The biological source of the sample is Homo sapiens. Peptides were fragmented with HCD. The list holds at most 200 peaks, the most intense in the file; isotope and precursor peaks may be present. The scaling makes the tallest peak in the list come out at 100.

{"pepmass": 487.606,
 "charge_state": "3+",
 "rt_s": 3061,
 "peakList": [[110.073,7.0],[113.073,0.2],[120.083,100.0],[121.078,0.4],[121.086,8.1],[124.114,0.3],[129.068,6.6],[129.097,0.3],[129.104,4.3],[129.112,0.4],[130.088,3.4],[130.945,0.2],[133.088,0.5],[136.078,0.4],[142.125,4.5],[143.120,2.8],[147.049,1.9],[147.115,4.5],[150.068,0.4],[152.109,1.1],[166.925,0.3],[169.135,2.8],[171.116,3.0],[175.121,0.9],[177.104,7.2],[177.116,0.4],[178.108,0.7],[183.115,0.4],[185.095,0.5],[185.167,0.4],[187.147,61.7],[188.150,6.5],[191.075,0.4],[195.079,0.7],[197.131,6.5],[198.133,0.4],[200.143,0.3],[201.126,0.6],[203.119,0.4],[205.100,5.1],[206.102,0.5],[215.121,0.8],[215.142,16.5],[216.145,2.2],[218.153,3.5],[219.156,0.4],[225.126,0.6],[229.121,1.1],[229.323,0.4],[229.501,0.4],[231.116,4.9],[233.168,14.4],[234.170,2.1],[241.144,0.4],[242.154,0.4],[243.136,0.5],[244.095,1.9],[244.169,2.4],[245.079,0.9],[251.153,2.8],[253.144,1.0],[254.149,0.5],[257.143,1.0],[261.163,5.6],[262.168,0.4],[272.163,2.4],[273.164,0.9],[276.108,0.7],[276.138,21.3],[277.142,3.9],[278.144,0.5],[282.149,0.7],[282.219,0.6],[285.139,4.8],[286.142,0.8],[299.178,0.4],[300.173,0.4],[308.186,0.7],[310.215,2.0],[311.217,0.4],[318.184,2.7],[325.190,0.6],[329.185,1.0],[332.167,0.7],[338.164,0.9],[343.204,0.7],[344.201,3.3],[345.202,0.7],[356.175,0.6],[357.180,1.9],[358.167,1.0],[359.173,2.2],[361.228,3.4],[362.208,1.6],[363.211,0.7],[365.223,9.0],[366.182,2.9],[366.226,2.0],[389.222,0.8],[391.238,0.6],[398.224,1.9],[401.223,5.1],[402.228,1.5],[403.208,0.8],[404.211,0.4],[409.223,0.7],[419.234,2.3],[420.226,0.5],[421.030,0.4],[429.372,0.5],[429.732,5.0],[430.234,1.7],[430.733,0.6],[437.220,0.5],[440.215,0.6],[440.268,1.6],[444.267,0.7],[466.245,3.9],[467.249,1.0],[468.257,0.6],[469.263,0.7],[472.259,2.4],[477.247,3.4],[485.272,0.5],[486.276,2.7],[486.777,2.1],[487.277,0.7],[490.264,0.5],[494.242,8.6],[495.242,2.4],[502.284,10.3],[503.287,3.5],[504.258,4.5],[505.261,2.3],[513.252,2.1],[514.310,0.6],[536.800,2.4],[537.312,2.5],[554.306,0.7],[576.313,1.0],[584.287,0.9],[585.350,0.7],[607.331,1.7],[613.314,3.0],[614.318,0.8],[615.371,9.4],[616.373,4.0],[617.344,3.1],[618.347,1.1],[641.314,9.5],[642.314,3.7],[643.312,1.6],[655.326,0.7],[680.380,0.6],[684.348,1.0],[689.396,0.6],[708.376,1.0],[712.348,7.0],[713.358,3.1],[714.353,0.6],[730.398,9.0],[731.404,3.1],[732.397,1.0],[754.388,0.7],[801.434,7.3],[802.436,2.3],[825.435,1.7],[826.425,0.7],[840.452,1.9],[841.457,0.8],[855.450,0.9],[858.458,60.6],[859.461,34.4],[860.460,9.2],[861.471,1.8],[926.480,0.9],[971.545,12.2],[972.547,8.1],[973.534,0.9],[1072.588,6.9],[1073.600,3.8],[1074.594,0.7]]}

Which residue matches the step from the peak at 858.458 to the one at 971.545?
The gap is 113.087, which matches leucine or isoleucine (L/I), residue mass 113.084.

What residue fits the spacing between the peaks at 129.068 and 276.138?
Difference 147.070, in line with phenylalanine (F) (residue mass 147.068).

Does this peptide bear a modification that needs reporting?
No.

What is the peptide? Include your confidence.
AGFLTIGADLHFAK (almost certain)

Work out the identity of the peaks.
110.073: imm H, 120.083: imm F, 121.086: imm F M+1, 129.068: b2, 129.104: y1-H2O, 130.088: y1-NH3, 143.120: int(IG-CO), 147.115: y1, 171.116: int(IG), 177.104: int(GF-CO), 178.108: int(GF-CO) M+1, 183.115: y3^2, 187.147: int(LT-CO), 188.150: int(LT-CO) M+1, 197.131: int(LT-H2O), 198.133: int(LT-H2O) M+1, 200.143: y2-H2O, 201.126: y2-NH3, 205.100: int(GF), 206.102: int(GF) M+1, 215.142: int(LT), 216.145: int(LT) M+1, 218.153: y2, 219.156: y2 M+1, 229.121: int(DL), 233.168: int(FL-CO), 234.170: int(FL-CO) M+1, 242.154: int(IGA), 244.095: int(GAD), 251.153: int(LH), 257.143: int(HF-CO), 261.163: int(FL), 262.168: int(FL) M+1, 272.163: int(TIG), 273.164: int(TIG) M+1, 276.138: b3, 277.142: b3 M+1, 278.144: b3 M+2, 285.139: int(HF), 286.142: int(HF) M+1, 308.186: y5^2, 318.184: int(GFL), 343.204: int(TIGA), 356.175: int(HFA), 357.180: int(IGAD), 361.228: a4, 365.223: y3, 366.182: int(DLH), 366.226: y3 M+1, 389.222: b4, 398.224: int(LHF), 401.223: y7^2, 419.234: int(GFLT), 429.732: y8^2, 430.234: y8^2 M+1, 430.733: y8^2 M+2, 437.220: int(ADLH), 469.263: int(LHFA), 472.259: b5-H2O, 502.284: y4, 503.287: y4 M+1, 513.252: int(DLHF), 536.800: y10^2, 585.350: b6-H2O, 615.371: y5, 616.373: y5 M+1, 730.398: y6, 731.404: y6 M+1, 801.434: y7, 802.436: y7 M+1, 840.452: y8-H2O, 841.457: y8-H2O M+1, 858.458: y8, 859.461: y8 M+1, 860.460: y8 M+2, 861.471: y8 M+3, 971.545: y9, 972.547: y9 M+1, 1072.588: y10, 1073.600: y10 M+1, 1074.594: y10 M+2

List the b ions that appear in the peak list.
b2, b3 and b4.